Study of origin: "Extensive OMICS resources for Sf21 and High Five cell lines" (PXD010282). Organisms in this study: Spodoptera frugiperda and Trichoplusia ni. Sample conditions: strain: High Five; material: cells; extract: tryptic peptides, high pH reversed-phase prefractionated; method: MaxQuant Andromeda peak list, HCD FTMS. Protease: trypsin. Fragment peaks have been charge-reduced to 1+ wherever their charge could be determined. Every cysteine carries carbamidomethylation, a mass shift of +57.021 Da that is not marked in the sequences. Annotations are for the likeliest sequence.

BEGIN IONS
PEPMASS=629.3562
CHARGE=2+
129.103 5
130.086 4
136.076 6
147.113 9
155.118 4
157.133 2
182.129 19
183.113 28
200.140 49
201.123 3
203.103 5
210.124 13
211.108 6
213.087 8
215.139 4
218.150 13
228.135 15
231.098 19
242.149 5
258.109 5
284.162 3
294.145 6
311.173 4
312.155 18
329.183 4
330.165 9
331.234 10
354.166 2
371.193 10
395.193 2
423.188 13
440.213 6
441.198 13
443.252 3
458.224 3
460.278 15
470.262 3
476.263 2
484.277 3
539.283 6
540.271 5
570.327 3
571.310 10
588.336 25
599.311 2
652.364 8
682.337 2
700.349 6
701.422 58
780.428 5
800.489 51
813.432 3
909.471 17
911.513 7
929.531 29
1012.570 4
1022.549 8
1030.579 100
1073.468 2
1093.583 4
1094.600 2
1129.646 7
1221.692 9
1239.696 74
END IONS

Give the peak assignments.
147.113 [y1 +K]; 218.150 [y2 +A]; 331.234 [y3 +L]; 460.278 [y4 +E]; 588.336 [y5 +Q]; 701.422 [y6 +L]; 800.489 [y7 +V]; 929.531 [y8 +E]; 1030.579 [y9 +T]; 1129.646 [y10 +V]; 228.135 [b2 +QV]; 329.183 [b3 +T]; 458.224 [b4 +E]; 129.103 [y1-H2O]; 130.086 [y1-NH3]; 201.123 [y2-NH3]; 443.252 [y4-NH3]; 570.327 [y5-H2O]; 571.310 [y5-NH3]; 911.513 [y8-H2O]; 1012.570 [y9-H2O]; 210.124 [b2-H2O]; 211.108 [b2-NH3]; 311.173 [b3-H2O]; 312.155 [b3-NH3]; 440.213 [b4-H2O]; 441.198 [b4-NH3]; 539.283 [b5-H2O]; 540.271 [b5-NH3]; 652.364 [b6-H2O]; 780.428 [b7-H2O]; 909.471 [b8-H2O]; 1022.549 [b9-H2O]; 1093.583 [b10-H2O]; 200.140 [a2]; 203.103 [internal TE-CO]; 213.087 [internal TE-H2O]; 231.098 [internal TE]; 242.149 [internal LQ]; 258.109 [internal QE]; 330.165 [internal VTE]; 371.193 [internal LQE]; 470.262 [internal EVLQ]; 484.277 [internal LQEL]

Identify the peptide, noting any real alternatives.
1) QVTEVLQELAK	0.99

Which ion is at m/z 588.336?
The ion at m/z 588.336 is y5, corresponding to the last 5 residues (QELAK), charge 1+.